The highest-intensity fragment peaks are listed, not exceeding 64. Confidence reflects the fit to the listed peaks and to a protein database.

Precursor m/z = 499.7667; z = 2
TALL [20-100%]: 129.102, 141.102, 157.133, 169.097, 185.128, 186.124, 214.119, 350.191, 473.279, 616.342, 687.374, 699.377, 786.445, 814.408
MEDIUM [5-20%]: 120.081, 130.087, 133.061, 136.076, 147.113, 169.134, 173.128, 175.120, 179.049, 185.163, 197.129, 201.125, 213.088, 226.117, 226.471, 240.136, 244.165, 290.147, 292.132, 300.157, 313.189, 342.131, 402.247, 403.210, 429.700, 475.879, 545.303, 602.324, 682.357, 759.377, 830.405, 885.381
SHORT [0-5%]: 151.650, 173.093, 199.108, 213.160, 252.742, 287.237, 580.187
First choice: AIDPEALNR
Est. probability: 99%
Alternatives: none close
Modifications: none
Calculated mass: 997.5193 Da
Intensity explained: 39%
Observed mass: 997.519 Da
Peptide ends: one end was not made by the enzyme
Residues the ladder does not order: A1-I2, L7-N8
Explained peaks: 699.377 (y6+), 157.133 (a2+), 350.191 (y6++), 814.408 (y7+), 185.128 (b2+), 473.279 (y4+), 175.120 (y1+), 602.324 (y5+), 300.157 (b3+), 342.131 (internal DPE), 402.247 (y3+), 682.357 (y6-NH3+)

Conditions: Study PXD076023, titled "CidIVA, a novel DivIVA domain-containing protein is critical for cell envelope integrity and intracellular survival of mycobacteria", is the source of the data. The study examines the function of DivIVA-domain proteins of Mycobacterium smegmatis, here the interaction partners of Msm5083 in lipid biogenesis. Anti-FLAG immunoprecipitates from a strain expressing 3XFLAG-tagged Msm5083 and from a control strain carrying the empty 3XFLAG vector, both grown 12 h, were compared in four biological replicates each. Experimental condition: organism: Mycobacterium smegmatis; material: cell lysate immunoprecipitate; treatment: anti-FLAG pull-down; time: 12 h growth. The digest was prepared with trypsin. Measured on orbitrap (HCD).